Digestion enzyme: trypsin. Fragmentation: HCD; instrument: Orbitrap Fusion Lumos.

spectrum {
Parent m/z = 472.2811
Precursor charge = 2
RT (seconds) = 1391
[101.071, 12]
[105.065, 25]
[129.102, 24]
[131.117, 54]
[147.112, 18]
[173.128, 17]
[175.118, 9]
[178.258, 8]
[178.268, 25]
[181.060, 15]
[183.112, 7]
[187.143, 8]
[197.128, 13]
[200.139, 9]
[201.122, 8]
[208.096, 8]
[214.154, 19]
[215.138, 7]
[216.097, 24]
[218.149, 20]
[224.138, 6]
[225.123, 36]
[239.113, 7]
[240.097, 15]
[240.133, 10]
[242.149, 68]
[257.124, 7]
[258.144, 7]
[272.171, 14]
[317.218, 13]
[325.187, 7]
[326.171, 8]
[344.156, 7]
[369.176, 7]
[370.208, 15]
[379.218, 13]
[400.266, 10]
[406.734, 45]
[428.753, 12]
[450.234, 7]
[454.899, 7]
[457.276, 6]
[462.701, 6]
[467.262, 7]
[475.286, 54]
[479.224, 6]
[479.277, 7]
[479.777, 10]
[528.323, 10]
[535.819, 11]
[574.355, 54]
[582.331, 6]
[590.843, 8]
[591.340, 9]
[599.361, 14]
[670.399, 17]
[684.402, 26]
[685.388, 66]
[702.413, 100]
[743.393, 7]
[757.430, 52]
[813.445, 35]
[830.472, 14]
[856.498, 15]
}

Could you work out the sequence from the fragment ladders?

Precursor record: m/z 472.2811 | charge 2+ | neutral mass 942.548 Da.

The y series goes from the C-terminus, and its starting value is water plus a proton (19.018):
y1 147.112: +128.094 = K
y2 218.149: +71.037 = A
y3 317.218: +99.069 = V
y5 475.286: +158.068 = a gap (could be A + S, or G + T, in either order)
y6 574.355: +99.069 = V
y7 702.413: +128.058 = Q
y8 830.472: +128.059 = Q
Last y ion to MH+: 113.08 = L/I

Beginning at a proton (1.007), read the b ions from the N-terminus:
b2 242.149: +241.142 = a gap (could be L/I + Q, in either order)
b3 370.208: +128.059 = Q

That gives LQQV{158.068}VAK; these steps do not settle the rest. Each L may be isoleucine.

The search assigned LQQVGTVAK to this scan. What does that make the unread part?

Gap 158.068 -> GT (158.069)
Calculated mass 942.550 Da; observed 942.548 Da.

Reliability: firm
Interpreted peaks:
  101.071 imm. Q
  129.102 y1-18
  147.112 y1
  200.139 y2-18
  201.122 y2-17
  214.154 a2
  218.149 y2
  224.138 b2-18
  225.123 b2-17
  240.133 internal VGT-18
  242.149 b2
  257.124 internal QQ
  258.144 internal VGT
  317.218 y3
  370.208 b3
  406.734 y8-18^2
  457.276 y5-18
  475.286 y5
  574.355 y6
  684.402 y7-18
  685.388 y7-17
  702.413 y7
  813.445 y8-17
  830.472 y8